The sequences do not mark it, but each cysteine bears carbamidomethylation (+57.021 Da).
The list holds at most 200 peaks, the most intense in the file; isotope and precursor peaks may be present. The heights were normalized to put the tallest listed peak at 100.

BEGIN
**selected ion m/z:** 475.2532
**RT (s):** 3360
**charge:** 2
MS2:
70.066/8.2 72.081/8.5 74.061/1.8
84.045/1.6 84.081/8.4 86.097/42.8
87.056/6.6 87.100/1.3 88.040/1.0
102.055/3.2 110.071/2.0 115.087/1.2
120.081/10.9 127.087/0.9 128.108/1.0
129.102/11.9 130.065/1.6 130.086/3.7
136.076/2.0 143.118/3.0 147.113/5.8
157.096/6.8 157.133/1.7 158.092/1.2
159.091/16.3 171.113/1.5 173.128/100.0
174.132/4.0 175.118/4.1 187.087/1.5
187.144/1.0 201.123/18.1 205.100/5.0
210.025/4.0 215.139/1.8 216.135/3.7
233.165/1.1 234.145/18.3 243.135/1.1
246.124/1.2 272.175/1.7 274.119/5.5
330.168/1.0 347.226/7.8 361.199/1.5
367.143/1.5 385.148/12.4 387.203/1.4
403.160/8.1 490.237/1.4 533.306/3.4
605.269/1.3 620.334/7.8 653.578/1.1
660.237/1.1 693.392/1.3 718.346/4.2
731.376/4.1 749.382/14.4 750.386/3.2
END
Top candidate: SLESWISK
Certainty: firm
PTMs: none
Formula: C43H68N10O14
Calculated monoisotopic mass: 948.4916 Da
Mass error: +0.2 ppm
Bonds covered: 6 of 7
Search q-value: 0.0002
Neutral mass: 948.492 Da
Matched peaks:
imm(E-H2O) 84.045
imm(K-NH3) 84.081
imm(L/I) 86.097
imm(L/I) isotope 87.100
imm(E) 102.055
y_1-H2O 129.102
y_1-NH3 130.086
y_1 147.113
imm(W) 159.091
a_2 173.128
a_2 isotope 174.132
b_2 201.123
int LE-CO 215.139
y_2-H2O 216.135
y_2 234.145
int LE 243.135
int SW-CO 246.124
int SW 274.119
b_3 330.168
y_3 347.226
int ESW-H2O 385.148
int SWI 387.203
int ESW 403.160
y_4 533.306
y_5 620.334
y_6-H2O 731.376
y_6 749.382
y_6 isotope 750.386

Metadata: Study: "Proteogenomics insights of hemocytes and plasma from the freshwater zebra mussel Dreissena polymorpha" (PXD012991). Organism: Dreissena polymorpha. The digest was prepared with trypsin. Spectra from Q Exactive.